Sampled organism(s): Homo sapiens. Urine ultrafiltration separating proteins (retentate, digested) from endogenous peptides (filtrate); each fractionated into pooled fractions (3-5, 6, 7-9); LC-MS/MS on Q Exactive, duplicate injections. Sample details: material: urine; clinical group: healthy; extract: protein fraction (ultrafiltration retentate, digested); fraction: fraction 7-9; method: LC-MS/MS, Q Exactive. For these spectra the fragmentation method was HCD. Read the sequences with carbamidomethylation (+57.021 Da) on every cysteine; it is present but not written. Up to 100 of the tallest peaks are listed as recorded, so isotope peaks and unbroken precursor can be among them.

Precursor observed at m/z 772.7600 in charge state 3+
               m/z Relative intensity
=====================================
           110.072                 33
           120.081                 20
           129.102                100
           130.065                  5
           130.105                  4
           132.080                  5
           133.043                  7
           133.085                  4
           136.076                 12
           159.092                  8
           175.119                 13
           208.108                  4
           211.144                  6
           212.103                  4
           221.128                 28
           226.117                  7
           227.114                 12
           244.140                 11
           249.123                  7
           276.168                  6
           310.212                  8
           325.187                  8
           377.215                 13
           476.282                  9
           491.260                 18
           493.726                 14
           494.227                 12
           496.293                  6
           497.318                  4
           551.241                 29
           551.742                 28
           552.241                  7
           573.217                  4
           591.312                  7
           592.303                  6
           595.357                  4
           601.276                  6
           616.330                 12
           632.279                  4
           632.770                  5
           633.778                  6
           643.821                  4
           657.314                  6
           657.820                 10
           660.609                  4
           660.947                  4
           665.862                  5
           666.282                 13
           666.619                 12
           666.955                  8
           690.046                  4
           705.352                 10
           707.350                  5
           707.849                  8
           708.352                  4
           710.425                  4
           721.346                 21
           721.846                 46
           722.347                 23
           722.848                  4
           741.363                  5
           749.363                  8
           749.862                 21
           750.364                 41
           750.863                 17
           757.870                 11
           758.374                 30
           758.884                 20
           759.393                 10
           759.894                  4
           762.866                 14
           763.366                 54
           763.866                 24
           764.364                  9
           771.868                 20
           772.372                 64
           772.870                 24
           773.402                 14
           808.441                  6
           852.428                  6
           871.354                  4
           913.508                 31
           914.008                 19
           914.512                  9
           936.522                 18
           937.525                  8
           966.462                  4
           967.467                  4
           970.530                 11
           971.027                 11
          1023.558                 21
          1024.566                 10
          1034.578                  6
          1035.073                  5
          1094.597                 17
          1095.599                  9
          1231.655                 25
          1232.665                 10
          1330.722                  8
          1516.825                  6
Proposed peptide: TFKNPLVWVHASPEHVVVTR - confident
Precursor error: +1.9 ppm
Cleavages seen: 12 of 19
Residues the ladder does not order: T1-F2, P5-L6, V7-W8, P13-E14, H15-V18
Marked peaks: {"110.072": "imm(H)", "120.081": "imm(F)", "159.092": "imm(W)", "175.119": "y1", "221.128": "a2", "249.123": "b2", "276.168": "y2", "310.212": "int. PLV", "325.187": "int. NPL", "377.215": "b3", "491.260": "b4", "496.293": "int. PLVW", "595.357": "int. PLVWV", "616.330": "y11^2+", "665.862": "y12^2+", "710.425": "y6", "808.441": "y14^2+", "913.508": "y16^2+", "914.008": "y16^2+ M+1", "914.512": "y16^2+ M+2", "936.522": "y8", "937.525": "y8 M+1", "970.530": "y17^2+", "971.027": "y17^2+ M+1", "1023.558": "y9", "1024.566": "y9 M+1", "1034.578": "y18^2+", "1035.073": "y18^2+ M+1", "1094.597": "y10", "1095.599": "y10 M+1", "1231.655": "y11", "1232.665": "y11 M+1", "1330.722": "y12"}